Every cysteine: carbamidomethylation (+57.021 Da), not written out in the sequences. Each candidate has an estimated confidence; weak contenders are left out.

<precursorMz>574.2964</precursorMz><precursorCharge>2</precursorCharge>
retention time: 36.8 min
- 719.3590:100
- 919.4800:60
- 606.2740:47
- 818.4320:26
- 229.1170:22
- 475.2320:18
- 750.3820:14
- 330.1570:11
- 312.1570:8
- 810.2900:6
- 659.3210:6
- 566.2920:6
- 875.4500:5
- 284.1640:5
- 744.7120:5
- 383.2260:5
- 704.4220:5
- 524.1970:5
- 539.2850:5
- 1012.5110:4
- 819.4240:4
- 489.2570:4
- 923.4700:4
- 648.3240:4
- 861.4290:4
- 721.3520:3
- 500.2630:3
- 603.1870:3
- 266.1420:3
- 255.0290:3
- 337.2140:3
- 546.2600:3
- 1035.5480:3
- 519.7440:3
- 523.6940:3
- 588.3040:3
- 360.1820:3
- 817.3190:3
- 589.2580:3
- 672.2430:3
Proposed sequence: DITVIMCAPK - 0.99
PTMs: only the fixed ones
Calculated monoisotopic mass: 1146.5777 Da
Backbone bonds with an ion: 5 of 9
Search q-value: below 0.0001
Protein match: Ketol-acid reductoisomerase (NADP(+)) (ilvC, A5FFY3)
Protein positions: 146-155
Species: Flavobacterium johnsoniae
Neutral mass: 1146.578 Da
Matched peaks: 719.3590 [y6]; 919.4800 [y8]; 606.2740 [y5]; 818.4320 [y7]; 229.1170 [b2]; 475.2320 [y4]; 312.1570 [b3-H2O]; 360.1820 [y6++]; 589.2580 [y5-NH3]

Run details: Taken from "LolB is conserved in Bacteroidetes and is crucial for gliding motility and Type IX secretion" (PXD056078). organism=Flavobacterium johnsoniae. Peptides were produced with trypsin as the protease. Spectra were acquired on timsTOF Pro.